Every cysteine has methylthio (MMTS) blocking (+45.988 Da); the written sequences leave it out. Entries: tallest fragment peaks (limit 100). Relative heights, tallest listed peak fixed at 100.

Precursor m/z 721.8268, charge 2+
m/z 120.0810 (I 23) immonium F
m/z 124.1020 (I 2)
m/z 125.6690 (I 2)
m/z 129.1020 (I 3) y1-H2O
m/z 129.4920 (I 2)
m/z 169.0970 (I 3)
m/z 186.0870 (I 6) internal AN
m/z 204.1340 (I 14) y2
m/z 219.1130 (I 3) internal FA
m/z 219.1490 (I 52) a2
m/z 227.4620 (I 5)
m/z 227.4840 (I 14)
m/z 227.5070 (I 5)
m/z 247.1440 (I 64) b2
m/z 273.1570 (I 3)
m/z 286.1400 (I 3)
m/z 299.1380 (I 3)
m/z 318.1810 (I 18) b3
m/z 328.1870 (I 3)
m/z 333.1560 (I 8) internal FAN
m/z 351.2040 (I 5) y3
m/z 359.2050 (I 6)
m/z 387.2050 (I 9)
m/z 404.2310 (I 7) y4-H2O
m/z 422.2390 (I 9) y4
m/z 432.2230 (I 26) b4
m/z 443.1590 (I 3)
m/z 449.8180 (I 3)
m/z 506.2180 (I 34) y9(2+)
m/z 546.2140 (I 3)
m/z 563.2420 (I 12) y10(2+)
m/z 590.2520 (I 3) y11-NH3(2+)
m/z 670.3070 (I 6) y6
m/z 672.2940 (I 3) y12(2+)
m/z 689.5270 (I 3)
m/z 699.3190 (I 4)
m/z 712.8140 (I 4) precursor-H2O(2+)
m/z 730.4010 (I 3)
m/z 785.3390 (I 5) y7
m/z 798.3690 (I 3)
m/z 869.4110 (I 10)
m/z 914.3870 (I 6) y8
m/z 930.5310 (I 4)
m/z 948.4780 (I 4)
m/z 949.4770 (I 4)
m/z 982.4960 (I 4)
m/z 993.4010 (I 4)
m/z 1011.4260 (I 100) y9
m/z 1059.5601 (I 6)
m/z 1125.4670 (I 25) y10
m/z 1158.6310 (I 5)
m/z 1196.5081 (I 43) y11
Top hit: VFANPEDCVAFGK
Confidence: very high
PTMs: only the fixed ones
Formula: C64H95N15O19S2
Error: +1.4 ppm
Explained intensity: 79%
Backbone bonds with an ion: 10 of 12
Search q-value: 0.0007
From protein: Microsomal glutathione S-transferase 1 (MGST1, P10620)
Position in protein: 43-55
Measured neutral mass: 1441.639 Da

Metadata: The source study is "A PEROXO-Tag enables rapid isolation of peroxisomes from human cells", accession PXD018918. The sample was taken from Homo sapiens. Sample details: strain: HEK293T; material: whole-cell lysate; extract: none (whole-cell digest); pool: Control-PEROXO and HA-PEROXO cells combined, high pH fractionated. Protease used: trypsin. Instrument: Q Exactive HF-X.